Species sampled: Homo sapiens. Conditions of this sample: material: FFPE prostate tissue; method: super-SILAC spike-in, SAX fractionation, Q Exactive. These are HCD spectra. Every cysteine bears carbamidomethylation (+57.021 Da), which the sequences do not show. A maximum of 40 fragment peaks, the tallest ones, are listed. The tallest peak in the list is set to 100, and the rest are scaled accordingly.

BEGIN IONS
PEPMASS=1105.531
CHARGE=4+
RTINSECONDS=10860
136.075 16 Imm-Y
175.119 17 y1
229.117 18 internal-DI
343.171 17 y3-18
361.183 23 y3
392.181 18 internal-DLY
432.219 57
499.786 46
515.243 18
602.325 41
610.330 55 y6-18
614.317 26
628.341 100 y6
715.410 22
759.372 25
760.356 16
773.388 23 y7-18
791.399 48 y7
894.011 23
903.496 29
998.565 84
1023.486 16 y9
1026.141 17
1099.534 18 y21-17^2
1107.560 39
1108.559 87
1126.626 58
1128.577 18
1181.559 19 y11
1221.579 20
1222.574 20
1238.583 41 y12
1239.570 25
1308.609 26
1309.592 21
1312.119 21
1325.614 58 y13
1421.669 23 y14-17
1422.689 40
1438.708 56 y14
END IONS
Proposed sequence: IHETTFNSIM(ox)KCDVDIRKDLYANTVLSGGTTMYPGIADR - toss-up
Neutral mass: 4418.095 Da